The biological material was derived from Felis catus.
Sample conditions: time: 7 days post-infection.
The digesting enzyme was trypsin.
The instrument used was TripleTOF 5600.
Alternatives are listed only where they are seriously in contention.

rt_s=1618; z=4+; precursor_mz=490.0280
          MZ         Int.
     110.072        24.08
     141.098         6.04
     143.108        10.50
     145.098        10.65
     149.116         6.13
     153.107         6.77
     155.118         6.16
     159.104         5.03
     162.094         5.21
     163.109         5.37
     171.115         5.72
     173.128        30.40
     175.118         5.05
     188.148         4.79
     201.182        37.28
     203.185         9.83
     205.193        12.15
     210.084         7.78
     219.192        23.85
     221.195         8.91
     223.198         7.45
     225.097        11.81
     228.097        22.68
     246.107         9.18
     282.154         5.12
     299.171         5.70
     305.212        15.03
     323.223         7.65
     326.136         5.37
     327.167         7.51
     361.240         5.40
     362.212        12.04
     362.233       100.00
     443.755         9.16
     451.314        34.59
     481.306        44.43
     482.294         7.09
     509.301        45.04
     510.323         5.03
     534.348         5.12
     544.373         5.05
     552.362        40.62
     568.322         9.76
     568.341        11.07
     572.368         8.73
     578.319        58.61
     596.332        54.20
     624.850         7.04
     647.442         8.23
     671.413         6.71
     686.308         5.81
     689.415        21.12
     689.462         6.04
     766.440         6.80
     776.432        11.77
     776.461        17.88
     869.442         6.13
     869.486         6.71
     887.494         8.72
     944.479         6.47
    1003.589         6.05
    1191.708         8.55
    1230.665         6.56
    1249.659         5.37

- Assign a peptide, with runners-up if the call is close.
  [iTRAQ8plex]-GFSIGSTVQSHTK[iTRAQ8plex]
Match confidence: almost certain, 99%
Lower-ranked matches: none close

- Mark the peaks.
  {"y1 +K[iTRAQ8plex]": 451.314, "y2 +T": 552.362, "y3 +H": 689.415, "y4 +S": 776.461, "y6 +VQ": 1003.589, "y9++ +GST": 624.850, "b1 +[iTRAQ8plex]-G": 362.233, "b2 +F": 509.301, "b3 +S": 596.332, "b5 +IG": 766.440, "y2-H2O": 534.348, "y3-H2O": 671.413, "y5-NH3": 887.494, "y5-H2O++": 443.755, "y9-H2O": 1230.665, "b3-H2O": 578.319, "a2": 481.306, "a3": 568.341, "internal SH": 225.097, "internal GST-H2O": 228.097, "internal GST": 246.107, "imm H": 110.072, "cleaved tag": 305.212}

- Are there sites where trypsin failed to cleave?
  None were missed.

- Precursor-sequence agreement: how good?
  theoretical_mz=490.0295; error=-3.1 ppm.

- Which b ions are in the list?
  b1, b2, b3 and b5.

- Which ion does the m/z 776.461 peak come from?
  The ion y4 accounts for m/z 776.461: the last 4 residues (SHTK), charge 1+.